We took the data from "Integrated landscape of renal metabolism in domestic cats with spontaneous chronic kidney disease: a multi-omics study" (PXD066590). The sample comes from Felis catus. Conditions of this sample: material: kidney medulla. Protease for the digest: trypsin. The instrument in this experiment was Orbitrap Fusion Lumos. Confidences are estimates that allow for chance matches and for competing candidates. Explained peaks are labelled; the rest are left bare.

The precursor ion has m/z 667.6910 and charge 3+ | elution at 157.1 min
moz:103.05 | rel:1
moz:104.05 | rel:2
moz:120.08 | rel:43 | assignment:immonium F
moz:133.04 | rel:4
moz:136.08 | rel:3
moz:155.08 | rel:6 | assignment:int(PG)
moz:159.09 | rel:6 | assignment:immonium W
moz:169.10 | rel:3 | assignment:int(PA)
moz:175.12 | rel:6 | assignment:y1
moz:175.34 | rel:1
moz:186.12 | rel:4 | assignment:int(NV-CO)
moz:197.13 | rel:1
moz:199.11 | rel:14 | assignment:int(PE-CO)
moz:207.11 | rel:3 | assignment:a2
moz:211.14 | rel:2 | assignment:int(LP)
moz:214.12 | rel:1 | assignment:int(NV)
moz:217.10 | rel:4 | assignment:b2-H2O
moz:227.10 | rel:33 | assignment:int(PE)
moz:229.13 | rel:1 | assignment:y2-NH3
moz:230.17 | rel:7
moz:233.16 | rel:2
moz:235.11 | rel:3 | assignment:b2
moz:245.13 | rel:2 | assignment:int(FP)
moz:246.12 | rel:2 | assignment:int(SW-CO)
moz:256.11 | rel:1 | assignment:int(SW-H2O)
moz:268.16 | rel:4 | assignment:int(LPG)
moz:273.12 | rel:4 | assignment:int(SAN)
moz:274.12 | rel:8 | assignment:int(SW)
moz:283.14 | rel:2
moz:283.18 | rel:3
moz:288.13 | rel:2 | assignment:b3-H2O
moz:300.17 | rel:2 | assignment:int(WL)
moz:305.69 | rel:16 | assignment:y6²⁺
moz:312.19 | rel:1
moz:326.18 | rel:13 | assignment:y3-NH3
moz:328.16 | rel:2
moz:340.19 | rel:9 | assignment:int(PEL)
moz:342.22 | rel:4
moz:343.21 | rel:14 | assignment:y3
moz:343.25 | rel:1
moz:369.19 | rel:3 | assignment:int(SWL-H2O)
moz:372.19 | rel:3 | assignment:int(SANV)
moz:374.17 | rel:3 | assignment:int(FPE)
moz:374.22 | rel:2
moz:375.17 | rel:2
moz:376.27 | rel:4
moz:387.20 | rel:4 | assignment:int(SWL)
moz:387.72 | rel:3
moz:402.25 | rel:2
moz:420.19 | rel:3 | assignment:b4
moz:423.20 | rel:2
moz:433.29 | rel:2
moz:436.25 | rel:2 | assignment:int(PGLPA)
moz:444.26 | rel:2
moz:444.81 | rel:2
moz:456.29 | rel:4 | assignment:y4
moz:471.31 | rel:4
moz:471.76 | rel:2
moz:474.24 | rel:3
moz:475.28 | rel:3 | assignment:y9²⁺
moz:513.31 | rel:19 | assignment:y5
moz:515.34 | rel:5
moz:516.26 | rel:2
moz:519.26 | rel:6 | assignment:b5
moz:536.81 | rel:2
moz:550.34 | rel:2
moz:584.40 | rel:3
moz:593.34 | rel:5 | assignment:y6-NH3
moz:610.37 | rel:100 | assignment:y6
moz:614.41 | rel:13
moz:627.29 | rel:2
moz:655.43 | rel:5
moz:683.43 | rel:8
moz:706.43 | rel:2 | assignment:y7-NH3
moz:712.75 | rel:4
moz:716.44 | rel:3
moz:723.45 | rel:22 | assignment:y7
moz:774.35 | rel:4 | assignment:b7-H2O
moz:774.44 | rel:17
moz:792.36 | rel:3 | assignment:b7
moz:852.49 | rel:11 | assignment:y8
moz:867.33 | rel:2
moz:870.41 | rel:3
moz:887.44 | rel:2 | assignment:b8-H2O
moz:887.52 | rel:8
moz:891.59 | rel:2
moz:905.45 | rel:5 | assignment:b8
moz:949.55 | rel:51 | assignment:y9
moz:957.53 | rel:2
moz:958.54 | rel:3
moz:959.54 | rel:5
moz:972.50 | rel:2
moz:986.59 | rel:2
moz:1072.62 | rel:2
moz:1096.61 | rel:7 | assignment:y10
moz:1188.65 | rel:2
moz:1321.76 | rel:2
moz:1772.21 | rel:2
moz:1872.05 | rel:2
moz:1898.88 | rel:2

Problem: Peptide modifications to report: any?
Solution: No, none to report.

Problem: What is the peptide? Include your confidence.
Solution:
#1 FSANVSWLFPELPGLPAR [99%]

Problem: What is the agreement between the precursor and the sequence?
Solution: Using the theoretical m/z of 667.6913, one obtains an error of -0.4 ppm.

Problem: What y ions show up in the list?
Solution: y1, y3, y4, y5, y6, y7, y8, y9 and y10.

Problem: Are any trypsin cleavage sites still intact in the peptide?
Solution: It has none.